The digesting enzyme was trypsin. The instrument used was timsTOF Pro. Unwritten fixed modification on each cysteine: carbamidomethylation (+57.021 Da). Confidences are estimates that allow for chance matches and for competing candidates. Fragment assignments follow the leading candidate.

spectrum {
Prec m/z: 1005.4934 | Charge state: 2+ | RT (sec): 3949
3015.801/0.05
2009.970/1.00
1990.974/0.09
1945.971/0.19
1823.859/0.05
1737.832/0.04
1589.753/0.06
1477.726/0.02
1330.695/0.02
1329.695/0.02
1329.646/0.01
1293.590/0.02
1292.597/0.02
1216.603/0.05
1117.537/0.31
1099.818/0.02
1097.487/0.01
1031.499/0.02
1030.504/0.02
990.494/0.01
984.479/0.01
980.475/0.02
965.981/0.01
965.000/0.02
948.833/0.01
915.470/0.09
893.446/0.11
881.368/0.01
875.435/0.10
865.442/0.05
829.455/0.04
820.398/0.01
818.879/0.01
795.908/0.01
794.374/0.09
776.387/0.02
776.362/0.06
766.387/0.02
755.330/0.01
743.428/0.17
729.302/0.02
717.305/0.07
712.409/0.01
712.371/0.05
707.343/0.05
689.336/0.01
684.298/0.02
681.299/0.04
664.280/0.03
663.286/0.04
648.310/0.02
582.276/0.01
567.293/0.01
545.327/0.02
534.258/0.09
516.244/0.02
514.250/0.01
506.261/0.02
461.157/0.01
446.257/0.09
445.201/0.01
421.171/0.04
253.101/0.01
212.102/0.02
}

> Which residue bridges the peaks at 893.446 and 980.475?
Delta = 87.029; match: serine (S) (residue mass 87.032).

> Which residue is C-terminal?
Lysine, K.

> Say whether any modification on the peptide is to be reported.
The answer is yes: oxidation on M4 and oxidation on M6.

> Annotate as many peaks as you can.
446.257 [y4]; 545.327 [y5 +V]; 743.428 [y7 +PT]; 915.470 [y9 +GD]; 1030.504 [y10 +D]; 1117.537 [y11 +S]; 1216.603 [y12 +V]; 1329.695 [y13 +L]; 1823.859 [y17]; 421.171 [b4]; 534.258 [b5 +I]; 681.299 [b6 +M(ox)]; 794.374 [b7 +L]; 893.446 [b8 +V]; 980.475 [b9 +S]; 516.244 [b5-H2O]; 663.286 [b6-H2O]; 776.362 [b7-H2O]; 875.435 [b8-H2O]; 1031.499 [b10-CH4SO]; 506.261 [a5]; 766.387 [a7]; 2009.970 [precursor]; 1330.695 [y13 13C]

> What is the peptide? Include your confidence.
SVSM(ox)IM(ox)LVSDGDPTVGEIK - very high, 99%